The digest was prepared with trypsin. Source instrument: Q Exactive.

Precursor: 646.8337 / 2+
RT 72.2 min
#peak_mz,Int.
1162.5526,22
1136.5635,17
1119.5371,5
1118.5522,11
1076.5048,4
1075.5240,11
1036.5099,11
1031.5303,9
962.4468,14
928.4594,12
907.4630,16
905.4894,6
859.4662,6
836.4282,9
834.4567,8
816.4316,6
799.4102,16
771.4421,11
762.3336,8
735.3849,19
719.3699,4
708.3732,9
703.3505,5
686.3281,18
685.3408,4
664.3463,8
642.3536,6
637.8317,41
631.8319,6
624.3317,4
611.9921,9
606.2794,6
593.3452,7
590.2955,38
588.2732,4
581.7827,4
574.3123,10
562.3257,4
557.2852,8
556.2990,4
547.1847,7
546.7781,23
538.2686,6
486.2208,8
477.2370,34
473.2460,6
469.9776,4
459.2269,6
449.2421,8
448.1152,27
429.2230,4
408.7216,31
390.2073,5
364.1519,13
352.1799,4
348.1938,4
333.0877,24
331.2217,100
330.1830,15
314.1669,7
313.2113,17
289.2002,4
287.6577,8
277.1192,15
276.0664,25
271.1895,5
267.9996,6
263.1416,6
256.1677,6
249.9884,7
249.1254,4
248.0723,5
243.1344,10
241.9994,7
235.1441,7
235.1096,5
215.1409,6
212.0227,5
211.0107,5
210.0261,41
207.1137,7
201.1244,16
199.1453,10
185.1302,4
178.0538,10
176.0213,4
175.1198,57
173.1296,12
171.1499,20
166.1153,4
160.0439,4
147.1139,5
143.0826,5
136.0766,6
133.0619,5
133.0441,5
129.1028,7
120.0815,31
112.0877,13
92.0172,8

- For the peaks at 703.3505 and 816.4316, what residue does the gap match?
  Gap 113.0811: leucine or isoleucine (L/I), residue mass 113.0841.

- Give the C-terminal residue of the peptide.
  The residue is arginine (R).

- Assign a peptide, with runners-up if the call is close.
  - ISFEIEQDRR - 0.99

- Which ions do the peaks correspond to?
  y_1 175.1198
y_2 331.2217
y_4 574.3123
y_5 703.3505
y_5²⁺ 352.1799
y_6 816.4316
y_6²⁺ 408.7216
y_7²⁺ 473.2460
y_8²⁺ 546.7781
y_9²⁺ 590.2955
b_2 201.1244
b_3 348.1938
b_4 477.2370
b_6 719.3699
b_8 962.4468
b_9 1118.5522
y_2-H2O 313.2113
y_3-NH3 429.2230
y_4-H2O 556.2990
y_4-NH3 557.2852
y_5-H2O 685.3408
y_5-NH3 686.3281
y_6-NH3 799.4102
y_7-NH3 928.4594
y_8-NH3 1075.5240
y_8-NH3²⁺ 538.2686
y_9-NH3 1162.5526
y_9-NH3²⁺ 581.7827
b_3-H2O 330.1830
b_4-H2O 459.2269
a_2 173.1296
a_4 449.2421
p-H2O²⁺ 637.8317
int(SF-CO) 207.1137
int(EI-CO) 215.1409
int(SF) 235.1096
int(EI) 243.1344
int(FE-CO) 249.1254
int(FE) 277.1192
int(SFE) 364.1519
int(FEI) 390.2073
int(IEQD) 486.2208
Imm-R-NH3 112.0877
Imm-F 120.0815

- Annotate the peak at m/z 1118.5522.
  The peak at m/z 1118.5522 belongs to b_9, i.e. the first 9 residues (ISFEIEQDR), charge 1+.